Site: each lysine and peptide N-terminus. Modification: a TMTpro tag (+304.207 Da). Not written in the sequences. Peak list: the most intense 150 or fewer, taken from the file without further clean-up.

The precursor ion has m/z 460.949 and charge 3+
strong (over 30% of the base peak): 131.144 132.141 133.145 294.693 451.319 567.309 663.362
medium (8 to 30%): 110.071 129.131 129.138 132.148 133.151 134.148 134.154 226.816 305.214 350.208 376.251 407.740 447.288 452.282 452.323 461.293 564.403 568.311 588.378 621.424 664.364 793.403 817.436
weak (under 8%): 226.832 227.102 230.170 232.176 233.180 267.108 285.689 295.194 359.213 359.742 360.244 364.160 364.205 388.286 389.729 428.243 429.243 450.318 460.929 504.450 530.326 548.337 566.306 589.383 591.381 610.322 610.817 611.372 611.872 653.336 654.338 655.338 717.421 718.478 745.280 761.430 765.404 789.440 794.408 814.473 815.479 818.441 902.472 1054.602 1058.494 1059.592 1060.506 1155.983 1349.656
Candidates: {"AATDPGLK": 0.99}
Formula: C49[13C]14H107N11[15N]4O18
Theoretical neutral mass: 1379.8270 Da
Bonds covered: 7 of 7
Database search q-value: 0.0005
Species: Bdellovibrio bacteriovorus
Stretches of unproven order: none
Matched peaks: 129.13 [reporter ion]; 129.14 [reporter ion]; 131.14 [reporter ion]; 132.14 [reporter ion]; 132.15 [reporter ion]; 133.15 [reporter ion]; 133.15 [reporter ion]; 134.15 [reporter ion]; 134.15 [reporter ion]; 305.21 [tag ion]; 359.74 [y4++]; 360.24 [y4++ 13C]; 376.25 [b1+]; 447.29 [b2+]; 451.32 [y1+]; 452.32 [y1+ 13C]; 530.33 [b3-H2O+]; 548.34 [b3+]; 564.40 [y2+]; 621.42 [y3+]; 663.36 [b4+]; 664.36 [b4+ 13C]; 718.48 [y4+]; 789.44 [a6+]; 817.44 [b6+]; 818.44 [b6+ 13C]

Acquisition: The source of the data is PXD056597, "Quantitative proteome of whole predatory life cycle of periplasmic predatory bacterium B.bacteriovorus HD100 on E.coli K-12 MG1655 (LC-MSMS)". The origin of the sample is Bdellovibrio bacteriovorus HD100. Experimental condition: strain: HD100 and K-12 MG1655; material: cell pellet; genotype: wild type; medium: Ca/HEPES buffer. The proteins had been digested by trypsin. Spectra from Orbitrap Fusion Lumos.